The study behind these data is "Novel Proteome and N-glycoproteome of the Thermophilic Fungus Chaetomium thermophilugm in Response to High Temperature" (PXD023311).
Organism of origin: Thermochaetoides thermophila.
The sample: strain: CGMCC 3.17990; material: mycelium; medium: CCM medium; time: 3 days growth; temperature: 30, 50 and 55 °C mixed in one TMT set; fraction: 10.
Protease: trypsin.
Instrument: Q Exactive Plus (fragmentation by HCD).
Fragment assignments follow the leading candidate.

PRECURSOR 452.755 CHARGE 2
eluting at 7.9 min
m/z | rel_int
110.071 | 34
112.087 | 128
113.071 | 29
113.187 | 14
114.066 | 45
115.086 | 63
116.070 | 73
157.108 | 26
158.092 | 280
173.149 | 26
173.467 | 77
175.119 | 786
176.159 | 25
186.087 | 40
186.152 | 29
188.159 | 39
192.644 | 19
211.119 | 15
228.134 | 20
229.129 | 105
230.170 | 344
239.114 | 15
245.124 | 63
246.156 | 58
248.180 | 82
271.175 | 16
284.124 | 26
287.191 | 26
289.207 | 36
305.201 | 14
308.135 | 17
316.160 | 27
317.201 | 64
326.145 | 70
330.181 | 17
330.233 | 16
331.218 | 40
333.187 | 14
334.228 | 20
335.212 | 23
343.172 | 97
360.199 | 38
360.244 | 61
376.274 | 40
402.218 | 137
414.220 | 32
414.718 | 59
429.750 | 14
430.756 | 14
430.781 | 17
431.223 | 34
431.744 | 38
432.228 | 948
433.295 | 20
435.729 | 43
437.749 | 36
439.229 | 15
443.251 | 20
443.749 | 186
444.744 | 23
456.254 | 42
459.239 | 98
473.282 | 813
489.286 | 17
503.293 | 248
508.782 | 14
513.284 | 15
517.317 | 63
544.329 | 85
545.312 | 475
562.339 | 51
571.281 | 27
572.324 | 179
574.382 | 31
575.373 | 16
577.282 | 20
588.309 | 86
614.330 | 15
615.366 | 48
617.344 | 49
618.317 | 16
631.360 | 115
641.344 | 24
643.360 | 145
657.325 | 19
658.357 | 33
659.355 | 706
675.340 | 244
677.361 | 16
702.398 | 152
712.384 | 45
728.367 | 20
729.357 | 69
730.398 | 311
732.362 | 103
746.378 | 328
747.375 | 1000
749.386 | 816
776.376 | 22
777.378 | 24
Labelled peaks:
mz,ion
175.12,y1
333.19,y3
503.29,y5
618.32,y6
287.19,b1
402.22,b2
459.24,b3
572.32,b4
643.36,b5
730.40,b6
157.11,y1-H2O
158.09,y1-NH3
245.12,y2-NH3
316.16,y3-NH3
712.38,b6-H2O
544.33,a4
615.37,a5
702.40,a6
443.75,prec-H2O(2+)
112.09,imm. R-NH3
230.17,whole tag
Top hit: [TMT6plex]-GDGIASR, fairly confident
Mods: a TMT 6/10/11-plex tag on the N-terminus
Elemental formula: C34[13C]4H66N11[15N]O13
Theoretical neutral mass: 903.4977 Da
Bonds covered: 6 of 6
Taxon: Chaetomium thermophilum
Stretches of unproven order: none